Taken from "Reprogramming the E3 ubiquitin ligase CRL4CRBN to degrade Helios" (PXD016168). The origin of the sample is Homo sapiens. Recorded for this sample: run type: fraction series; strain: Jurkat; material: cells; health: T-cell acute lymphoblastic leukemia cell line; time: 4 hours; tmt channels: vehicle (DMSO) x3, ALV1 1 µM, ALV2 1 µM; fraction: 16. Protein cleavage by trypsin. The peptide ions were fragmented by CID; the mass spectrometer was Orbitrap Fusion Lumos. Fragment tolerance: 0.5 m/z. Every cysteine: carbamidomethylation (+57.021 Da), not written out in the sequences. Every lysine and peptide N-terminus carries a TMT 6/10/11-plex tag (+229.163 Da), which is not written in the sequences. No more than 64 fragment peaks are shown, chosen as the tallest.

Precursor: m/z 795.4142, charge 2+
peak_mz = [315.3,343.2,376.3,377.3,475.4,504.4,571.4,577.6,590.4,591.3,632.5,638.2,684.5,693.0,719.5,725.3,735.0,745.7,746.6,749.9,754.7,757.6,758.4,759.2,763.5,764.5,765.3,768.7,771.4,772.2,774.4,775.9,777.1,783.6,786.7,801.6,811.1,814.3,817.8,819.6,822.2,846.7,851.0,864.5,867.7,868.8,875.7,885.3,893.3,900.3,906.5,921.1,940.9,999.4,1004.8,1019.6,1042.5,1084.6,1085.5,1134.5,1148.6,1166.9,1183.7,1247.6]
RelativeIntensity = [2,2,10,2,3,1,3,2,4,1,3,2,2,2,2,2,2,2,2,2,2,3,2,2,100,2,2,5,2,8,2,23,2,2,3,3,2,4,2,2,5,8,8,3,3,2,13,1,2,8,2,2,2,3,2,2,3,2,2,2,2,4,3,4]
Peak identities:
- 1247.6: y10
- 571.4: b3
- 1183.7: a8
- 684.5: b4
Possible peptides:
- IVEISYYNM(ox)GR (prob. 90%)
Elemental formula: C68[13C]4H113N16[15N]O21S | Calculated mass: 1588.8122 Da | Cleavages seen: 3 of 10 | Protein: Brefeldin A-inhibited guanine nucleotide-exchange protein 1 (ARFGEF1, Q9Y6D6) | Species: Homo sapiens | Order not shown by the fragments: V2-E3, S5-R11